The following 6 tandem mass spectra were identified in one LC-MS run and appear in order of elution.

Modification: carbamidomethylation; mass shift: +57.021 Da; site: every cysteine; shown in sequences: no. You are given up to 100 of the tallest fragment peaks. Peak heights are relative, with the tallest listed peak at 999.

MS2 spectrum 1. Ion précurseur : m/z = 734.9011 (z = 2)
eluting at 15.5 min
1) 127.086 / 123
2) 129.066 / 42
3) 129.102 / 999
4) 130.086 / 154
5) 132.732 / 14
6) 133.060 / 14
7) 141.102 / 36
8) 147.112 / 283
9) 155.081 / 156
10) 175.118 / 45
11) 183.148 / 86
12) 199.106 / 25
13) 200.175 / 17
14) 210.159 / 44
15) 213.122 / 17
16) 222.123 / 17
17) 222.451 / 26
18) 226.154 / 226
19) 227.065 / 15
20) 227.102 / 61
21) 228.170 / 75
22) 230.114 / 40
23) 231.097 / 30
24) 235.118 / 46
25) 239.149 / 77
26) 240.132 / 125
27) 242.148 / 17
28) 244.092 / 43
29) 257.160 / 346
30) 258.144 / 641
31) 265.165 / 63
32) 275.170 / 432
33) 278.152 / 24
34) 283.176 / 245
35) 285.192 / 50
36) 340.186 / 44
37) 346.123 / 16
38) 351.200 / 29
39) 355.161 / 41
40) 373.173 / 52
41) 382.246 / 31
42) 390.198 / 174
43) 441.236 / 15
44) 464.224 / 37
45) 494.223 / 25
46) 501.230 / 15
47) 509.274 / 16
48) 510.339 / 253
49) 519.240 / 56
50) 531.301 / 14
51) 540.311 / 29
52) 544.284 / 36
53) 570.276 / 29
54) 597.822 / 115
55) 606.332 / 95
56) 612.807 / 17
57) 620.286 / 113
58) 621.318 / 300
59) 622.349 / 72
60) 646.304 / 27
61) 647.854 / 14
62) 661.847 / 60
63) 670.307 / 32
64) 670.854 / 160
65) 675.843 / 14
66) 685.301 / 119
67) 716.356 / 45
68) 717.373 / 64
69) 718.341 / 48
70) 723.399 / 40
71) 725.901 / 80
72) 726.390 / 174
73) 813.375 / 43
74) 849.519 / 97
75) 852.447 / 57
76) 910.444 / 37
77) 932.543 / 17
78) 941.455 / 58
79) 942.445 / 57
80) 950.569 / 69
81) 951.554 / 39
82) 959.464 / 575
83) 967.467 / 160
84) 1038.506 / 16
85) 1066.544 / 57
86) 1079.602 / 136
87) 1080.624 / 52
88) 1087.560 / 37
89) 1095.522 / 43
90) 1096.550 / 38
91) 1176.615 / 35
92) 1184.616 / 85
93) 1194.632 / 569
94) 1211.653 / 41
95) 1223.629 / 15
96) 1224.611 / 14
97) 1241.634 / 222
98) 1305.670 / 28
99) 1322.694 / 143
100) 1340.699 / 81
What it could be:
1) KVGPKPELTEDQK	0.99
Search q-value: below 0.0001
Marked peaks: 129.102 y_1-H2O | 258.144 y_2-NH3 | 959.464 y_8 | 1194.632 b_11 | 275.170 y_2 | 257.160 y_2-H2O | 621.318 y_11^2 | 147.112 y_1 | 510.339 b_5 | 283.176 int(GPK) | 226.154 int(PK) | 1241.634 y_11 | 726.390 p-NH3^2 | 390.198 y_3 | 670.854 y_12^2 | 155.081 int(GP) | 130.086 y_1-NH3 | 1322.694 b_12 | 1079.602 b_10 | 127.086 int(GP-CO) | 685.301 int(PELTED) | 597.822 b_11^2 | 620.286 y_5 | 849.519 b_8 | 1184.616 y_10 | 1340.699 y_12 | 725.901 p-H2O^2 | 228.170 b_2 | 950.569 b_9 | 227.102 int(PE) | 661.847 b_12^2 | 941.455 y_8-H2O | 942.445 y_8-NH3 | 519.240 y_4 | 373.173 y_3-NH3 | 285.192 b_3 | 340.186 int(PEL) | 210.159 b_2-H2O | 244.092 int(DQ) | 1087.560 y_9 | 544.284 y_9^2 | 1176.615 b_11-H2O | 382.246 b_4 | 231.097 int(TE) | 540.311 b_10^2 | 570.276 int(PELTE) | 1305.670 b_12-NH3 | 199.106 int(PE-CO) | 612.807 y_11-NH3^2 | 932.543 b_9-H2O | 200.175 a_2 | 346.123 int(TED) | 501.230 y_4-H2O | 441.236 int(PELT) | 1223.629 y_11-H2O | 531.301 b_10-H2O^2 | 1224.611 y_11-NH3

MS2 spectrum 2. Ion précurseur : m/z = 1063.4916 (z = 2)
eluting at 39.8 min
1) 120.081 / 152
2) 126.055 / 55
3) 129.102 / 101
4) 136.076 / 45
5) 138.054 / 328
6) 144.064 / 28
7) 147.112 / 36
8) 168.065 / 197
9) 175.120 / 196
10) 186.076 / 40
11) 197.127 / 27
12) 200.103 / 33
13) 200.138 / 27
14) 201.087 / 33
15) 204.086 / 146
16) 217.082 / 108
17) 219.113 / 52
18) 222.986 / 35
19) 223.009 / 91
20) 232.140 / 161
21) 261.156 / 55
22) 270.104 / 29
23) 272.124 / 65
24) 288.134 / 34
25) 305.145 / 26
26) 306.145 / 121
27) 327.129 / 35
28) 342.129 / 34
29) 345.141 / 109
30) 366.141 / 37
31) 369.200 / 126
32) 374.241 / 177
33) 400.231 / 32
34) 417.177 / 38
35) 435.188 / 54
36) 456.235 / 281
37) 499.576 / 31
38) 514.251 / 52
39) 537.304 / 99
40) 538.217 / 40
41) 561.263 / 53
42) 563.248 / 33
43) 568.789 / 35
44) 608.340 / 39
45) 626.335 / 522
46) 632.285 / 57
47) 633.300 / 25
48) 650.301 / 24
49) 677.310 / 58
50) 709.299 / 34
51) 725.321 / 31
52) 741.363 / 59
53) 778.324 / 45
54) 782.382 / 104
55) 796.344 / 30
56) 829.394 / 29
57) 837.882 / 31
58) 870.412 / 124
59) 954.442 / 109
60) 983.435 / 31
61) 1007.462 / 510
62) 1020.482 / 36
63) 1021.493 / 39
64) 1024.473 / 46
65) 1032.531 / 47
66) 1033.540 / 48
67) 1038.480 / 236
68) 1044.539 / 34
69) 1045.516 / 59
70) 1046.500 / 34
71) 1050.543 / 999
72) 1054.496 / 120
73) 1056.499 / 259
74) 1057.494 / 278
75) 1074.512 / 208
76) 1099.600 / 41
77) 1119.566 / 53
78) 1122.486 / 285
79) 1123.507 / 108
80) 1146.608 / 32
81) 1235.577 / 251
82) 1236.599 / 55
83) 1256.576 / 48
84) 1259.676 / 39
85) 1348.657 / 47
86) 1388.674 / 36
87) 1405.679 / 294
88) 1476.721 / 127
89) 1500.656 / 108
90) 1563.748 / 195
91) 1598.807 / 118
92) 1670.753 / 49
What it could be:
1) FASEQSAGLLDHEDGISHGR	0.99
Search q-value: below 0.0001
Marked peaks: 626.335 y_6 | 1007.462 y_9 | 1405.679 y_13 | 1122.486 y_10 | 456.235 y_4 | 1235.577 y_11 | 175.120 y_1 | 1563.748 y_15 | 232.140 y_2 | 120.081 immonium F | 1476.721 y_14 | 369.200 y_3 | 870.412 y_8 | 306.145 b_3 | 1054.496 p-H2O^2 | 345.141 int(SEQ) | 954.442 y_18^2 | 217.082 int(SE) | 1500.656 b_14 | 782.382 y_15^2 | 741.363 y_7 | 435.188 b_4 | 219.113 b_2 | 1670.753 b_16 | 1256.576 b_12 | 1348.657 y_12 | 778.324 b_8 | 417.177 b_4-H2O | 1388.674 y_13-NH3 | 327.129 int(SEQ-H2O) | 288.134 b_3-H2O | 563.248 b_5 | 837.882 y_16-NH3^2

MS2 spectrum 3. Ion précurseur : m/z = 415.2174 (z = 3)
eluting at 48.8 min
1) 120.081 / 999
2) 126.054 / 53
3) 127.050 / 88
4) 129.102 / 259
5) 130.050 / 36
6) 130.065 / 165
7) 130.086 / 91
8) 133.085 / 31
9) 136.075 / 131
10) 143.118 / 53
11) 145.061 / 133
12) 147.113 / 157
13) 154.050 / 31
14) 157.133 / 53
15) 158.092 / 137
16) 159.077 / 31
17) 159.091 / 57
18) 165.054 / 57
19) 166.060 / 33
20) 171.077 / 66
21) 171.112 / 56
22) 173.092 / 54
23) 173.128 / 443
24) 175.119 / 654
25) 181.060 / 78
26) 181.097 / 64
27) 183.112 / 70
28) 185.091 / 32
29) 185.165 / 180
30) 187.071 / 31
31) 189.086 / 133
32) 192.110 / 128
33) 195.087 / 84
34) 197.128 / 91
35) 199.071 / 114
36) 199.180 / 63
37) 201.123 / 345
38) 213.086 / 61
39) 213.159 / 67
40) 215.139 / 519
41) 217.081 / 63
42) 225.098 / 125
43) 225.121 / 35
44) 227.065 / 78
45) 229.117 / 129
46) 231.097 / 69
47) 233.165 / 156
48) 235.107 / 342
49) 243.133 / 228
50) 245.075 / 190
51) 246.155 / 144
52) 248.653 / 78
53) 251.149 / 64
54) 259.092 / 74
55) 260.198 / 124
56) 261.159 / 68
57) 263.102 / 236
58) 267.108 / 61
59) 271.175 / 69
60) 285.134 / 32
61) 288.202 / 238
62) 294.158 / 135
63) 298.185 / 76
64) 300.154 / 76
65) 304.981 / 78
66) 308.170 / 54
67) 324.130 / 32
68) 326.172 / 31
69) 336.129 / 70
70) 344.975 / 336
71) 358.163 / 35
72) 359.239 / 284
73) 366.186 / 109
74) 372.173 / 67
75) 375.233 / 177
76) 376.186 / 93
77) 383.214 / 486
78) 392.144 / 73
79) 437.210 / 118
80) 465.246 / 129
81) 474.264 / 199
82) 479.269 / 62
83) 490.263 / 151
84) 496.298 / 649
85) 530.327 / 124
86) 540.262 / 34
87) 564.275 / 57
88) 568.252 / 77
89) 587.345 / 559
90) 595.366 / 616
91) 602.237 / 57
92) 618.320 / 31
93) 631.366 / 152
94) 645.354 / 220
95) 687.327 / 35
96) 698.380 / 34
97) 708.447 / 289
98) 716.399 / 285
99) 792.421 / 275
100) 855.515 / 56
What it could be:
1) GSEDFLVIHAR	0.99
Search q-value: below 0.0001
Marked peaks: 120.081 immonium F | 175.119 y_1 | 496.298 y_4 | 595.366 y_5 | 383.214 y_3 | 708.447 y_6 | 246.155 y_2 | 158.092 y_1-NH3 | 145.061 b_2 | 192.110 y_3^2 | 366.186 y_3-NH3 | 376.186 int(DFL) | 127.050 b_2-H2O | 248.653 y_4^2 | 298.185 y_5^2 | 392.144 int(EDF) | 479.269 y_4-NH3 | 855.515 y_7

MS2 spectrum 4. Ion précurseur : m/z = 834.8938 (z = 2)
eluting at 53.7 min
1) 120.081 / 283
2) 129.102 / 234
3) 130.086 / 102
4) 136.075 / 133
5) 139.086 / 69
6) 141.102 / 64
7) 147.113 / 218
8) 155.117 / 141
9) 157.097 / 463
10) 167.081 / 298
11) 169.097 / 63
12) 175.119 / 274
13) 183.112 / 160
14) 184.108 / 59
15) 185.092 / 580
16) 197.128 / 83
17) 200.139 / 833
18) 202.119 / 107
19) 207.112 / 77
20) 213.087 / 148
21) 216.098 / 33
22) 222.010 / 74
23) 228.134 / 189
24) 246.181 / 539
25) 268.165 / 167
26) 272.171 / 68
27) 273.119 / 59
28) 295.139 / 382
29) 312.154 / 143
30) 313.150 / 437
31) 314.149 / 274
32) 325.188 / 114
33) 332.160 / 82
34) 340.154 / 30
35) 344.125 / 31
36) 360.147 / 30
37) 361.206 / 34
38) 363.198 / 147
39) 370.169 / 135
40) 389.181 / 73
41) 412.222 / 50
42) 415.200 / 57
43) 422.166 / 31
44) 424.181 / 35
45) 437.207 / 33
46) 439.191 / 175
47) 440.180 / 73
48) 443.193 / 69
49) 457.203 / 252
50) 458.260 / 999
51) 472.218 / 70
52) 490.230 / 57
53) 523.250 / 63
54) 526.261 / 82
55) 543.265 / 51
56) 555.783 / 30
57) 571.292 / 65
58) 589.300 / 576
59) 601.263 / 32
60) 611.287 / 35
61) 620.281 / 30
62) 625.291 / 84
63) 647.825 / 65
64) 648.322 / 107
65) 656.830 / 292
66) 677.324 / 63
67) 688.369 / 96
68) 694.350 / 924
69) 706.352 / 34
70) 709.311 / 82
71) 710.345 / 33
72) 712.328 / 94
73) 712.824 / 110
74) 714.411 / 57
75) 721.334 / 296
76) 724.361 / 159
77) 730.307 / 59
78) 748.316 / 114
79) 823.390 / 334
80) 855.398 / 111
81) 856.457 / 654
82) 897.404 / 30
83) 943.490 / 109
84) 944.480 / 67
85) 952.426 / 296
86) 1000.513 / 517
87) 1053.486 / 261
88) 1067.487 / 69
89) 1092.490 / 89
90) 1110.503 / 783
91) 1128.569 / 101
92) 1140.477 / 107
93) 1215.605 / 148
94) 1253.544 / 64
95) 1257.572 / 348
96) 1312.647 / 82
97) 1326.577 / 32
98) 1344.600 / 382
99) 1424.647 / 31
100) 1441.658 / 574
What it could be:
1) NLPSFGTEEPAYSTR	0.99
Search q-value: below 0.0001
Marked peaks: 694.350 y_6 | 200.139 a_2 | 1110.503 y_10 | 1441.658 y_13 | 1344.600 y_12 | 1257.572 y_11 | 823.390 y_7 | 721.334 y_13^2 | 952.426 y_8 | 120.081 immonium F | 314.149 int(PSF-H2O) | 175.119 y_1 | 1053.486 y_9 | 228.134 b_2 | 363.198 y_3 | 136.075 immonium Y | 325.188 b_3 | 712.824 y_13-NH3^2 | 712.328 y_13-H2O^2 | 1092.490 y_10-H2O | 332.160 int(PSF) | 526.261 y_4 | 389.181 int(PSFG) | 677.324 y_6-NH3 | 490.230 int(PSFGT) | 412.222 b_4 | 620.281 y_11-H2O^2

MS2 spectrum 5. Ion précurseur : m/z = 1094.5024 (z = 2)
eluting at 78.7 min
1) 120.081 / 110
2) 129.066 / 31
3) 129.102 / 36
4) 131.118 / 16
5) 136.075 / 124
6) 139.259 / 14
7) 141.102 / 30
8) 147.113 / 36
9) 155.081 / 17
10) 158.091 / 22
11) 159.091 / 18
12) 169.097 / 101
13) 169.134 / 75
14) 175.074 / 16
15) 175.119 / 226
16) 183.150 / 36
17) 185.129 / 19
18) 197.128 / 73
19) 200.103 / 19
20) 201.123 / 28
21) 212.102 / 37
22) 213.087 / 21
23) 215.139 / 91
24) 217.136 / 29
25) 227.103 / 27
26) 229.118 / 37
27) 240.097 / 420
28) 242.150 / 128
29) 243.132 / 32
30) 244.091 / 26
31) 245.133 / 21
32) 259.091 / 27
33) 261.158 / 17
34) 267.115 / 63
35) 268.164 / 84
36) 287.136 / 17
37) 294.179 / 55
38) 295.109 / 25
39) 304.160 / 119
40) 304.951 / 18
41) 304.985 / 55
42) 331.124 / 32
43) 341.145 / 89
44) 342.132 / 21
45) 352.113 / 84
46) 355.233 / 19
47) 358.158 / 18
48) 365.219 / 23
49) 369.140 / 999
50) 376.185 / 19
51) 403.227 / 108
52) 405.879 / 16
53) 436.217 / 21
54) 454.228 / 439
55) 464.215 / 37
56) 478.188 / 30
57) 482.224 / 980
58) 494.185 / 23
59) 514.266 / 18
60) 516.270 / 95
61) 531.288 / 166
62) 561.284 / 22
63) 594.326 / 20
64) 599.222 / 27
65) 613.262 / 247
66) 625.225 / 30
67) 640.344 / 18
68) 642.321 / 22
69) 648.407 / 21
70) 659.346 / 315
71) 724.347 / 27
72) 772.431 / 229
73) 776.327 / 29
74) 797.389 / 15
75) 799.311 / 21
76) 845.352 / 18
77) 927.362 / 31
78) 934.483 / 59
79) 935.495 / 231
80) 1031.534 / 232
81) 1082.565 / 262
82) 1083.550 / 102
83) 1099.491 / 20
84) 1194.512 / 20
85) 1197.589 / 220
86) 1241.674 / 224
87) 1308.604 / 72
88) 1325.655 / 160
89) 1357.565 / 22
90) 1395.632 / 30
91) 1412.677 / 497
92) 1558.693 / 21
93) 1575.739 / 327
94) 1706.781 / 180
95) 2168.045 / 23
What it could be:
1) [Gln->pyro-Glu]-QQEIMYSQDFYIQQVER	0.99
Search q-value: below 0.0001
Marked peaks: 369.140 b_3 | 482.224 b_4 | 1412.677 y_11 | 454.228 a_4 | 240.097 b_2 | 1575.739 y_12 | 659.346 y_5 | 1082.565 y_8 | 613.262 b_5 | 935.495 y_7 | 772.431 y_6 | 175.119 y_1 | 1197.589 y_9 | 1706.781 y_13 | 531.288 y_4 | 1325.655 y_10 | 242.150 int(IQ) | 136.075 immonium Y | 304.160 y_2 | 120.081 immonium F | 403.227 y_3 | 215.139 int(EI-CO) | 341.145 a_3 | 352.113 b_3-NH3 | 267.115 int(MY-CO) | 212.102 a_2 | 229.118 int(VE) | 464.215 b_4-H2O | 243.132 int(EI) | 331.124 int(SQD) | 776.327 b_6 | 217.136 int(IM-CO) | 201.123 int(VE-CO) | 244.091 int(QD) | 295.109 int(MY) | 494.185 int(YSQD) | 158.091 y_1-NH3 | 642.321 y_5-NH3 | 245.133 int(IM) | 514.266 y_4-NH3 | 845.352 b_7-H2O | 287.136 y_2-NH3

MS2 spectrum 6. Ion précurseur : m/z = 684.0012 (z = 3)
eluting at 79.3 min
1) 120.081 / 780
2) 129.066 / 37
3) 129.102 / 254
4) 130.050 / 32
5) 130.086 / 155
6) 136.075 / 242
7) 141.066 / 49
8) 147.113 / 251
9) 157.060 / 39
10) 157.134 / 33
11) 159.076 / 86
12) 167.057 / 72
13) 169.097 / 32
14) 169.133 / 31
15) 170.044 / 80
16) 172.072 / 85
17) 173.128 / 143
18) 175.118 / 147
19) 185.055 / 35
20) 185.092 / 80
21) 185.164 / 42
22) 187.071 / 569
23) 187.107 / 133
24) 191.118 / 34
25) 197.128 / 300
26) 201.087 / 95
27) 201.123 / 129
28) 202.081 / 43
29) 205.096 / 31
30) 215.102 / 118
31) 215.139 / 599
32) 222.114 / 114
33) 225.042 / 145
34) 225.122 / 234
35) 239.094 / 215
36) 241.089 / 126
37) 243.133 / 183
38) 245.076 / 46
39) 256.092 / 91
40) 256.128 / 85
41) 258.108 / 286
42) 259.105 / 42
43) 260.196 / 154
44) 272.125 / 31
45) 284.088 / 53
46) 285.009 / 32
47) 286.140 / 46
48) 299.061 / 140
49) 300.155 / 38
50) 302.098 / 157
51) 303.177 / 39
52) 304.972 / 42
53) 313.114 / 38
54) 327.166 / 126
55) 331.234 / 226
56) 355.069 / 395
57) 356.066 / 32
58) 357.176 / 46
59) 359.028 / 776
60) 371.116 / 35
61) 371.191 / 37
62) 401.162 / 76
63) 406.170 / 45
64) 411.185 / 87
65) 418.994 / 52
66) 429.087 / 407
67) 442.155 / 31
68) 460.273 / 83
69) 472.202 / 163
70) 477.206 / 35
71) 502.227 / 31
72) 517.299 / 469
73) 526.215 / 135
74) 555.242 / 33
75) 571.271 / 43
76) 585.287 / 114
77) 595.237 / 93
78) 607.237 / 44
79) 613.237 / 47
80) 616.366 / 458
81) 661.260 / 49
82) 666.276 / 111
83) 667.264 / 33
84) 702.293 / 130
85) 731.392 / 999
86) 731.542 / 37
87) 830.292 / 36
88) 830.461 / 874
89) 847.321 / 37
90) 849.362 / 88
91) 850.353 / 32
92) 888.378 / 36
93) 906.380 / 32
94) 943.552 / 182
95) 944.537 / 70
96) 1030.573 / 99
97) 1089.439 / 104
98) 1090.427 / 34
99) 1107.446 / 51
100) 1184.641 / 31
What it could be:
1) ELGEDSAFGNSLVDVGEALK	0.99
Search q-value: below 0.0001
Marked peaks: 731.392 y_7 | 830.461 y_8 | 120.081 immonium F | 215.139 a_2 | 187.071 int(GE) | 517.299 y_5 | 616.366 y_6 | 258.108 int(GEA) | 129.102 y_1-H2O | 147.113 y_1 | 225.122 b_2-H2O | 331.234 y_3 | 243.133 b_2 | 943.552 y_9 | 302.098 int(GED) | 130.086 y_1-NH3 | 260.196 y_2 | 173.128 int(SL-CO) | 526.215 b_5-H2O | 187.107 int(VD-CO) | 702.293 b_7 | 201.123 int(SL) | 215.102 int(VD) | 1089.439 b_11-H2O | 1030.573 y_10 | 201.087 int(EA) | 849.362 b_8 | 411.185 b_4-H2O | 159.076 int(SA) | 172.072 int(GN) | 460.273 y_4 | 284.088 int(GED-H2O) | 141.066 int(SA-H2O) | 357.176 int(VGEA) | 286.140 int(VGE) | 245.076 int(ED) | 406.170 int(FGNS) | 202.081 int(NS) | 259.105 int(GNS) | 300.155 b_3 | 371.191 int(VDVG) | 888.378 b_9-H2O | 1090.427 b_11-NH3 | 906.380 b_9 | 205.096 int(FG) | 272.125 int(DVG)

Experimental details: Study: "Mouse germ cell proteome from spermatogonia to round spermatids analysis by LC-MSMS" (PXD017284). Species: Mus musculus. Sample conditions: material: male germ cells; time: round spermatids; fraction: fraction 1. Digested with trypsin. The measurements used Q Exactive HF as the mass spectrometer and HCD for fragmentation.